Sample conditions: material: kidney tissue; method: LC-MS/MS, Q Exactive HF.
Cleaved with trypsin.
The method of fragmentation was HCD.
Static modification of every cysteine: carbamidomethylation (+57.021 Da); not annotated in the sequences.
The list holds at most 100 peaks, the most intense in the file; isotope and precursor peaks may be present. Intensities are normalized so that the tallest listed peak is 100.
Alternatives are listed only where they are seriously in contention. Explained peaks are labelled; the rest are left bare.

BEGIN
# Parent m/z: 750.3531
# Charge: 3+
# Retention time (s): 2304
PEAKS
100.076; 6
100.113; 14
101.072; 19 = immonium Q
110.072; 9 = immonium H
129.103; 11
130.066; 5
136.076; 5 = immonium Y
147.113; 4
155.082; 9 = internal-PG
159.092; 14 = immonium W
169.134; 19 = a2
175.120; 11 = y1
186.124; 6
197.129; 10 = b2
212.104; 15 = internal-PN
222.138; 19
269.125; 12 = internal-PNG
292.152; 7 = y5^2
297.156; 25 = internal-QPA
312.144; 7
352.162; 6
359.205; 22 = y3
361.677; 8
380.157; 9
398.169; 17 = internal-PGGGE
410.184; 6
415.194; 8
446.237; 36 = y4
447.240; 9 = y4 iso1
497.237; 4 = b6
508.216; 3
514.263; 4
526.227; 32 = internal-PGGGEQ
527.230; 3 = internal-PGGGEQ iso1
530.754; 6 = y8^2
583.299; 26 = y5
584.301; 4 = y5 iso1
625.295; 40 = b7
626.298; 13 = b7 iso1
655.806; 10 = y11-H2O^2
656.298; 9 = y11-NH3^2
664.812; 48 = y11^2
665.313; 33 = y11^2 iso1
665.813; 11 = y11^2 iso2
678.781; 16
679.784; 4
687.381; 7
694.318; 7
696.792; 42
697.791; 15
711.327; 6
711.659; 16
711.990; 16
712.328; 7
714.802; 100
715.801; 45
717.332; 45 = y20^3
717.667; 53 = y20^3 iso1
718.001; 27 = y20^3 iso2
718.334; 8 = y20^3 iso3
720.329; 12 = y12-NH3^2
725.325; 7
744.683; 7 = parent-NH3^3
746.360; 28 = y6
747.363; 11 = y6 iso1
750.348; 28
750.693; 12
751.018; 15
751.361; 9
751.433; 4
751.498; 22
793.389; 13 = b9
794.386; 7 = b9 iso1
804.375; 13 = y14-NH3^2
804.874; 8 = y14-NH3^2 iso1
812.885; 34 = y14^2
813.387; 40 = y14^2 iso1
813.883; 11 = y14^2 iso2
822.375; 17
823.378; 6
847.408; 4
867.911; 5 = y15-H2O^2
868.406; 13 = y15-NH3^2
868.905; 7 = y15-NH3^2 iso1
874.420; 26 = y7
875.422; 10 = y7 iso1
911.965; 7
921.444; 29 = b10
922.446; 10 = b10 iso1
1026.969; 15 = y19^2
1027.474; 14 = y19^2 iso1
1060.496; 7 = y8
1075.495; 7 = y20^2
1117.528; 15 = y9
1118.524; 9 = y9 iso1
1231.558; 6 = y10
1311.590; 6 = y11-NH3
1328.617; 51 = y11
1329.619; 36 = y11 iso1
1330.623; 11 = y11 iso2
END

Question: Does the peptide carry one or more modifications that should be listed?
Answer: No, none to report.

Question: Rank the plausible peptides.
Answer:
1. VPGGGEQPAQPNGWQYHSPSR | firm, 99%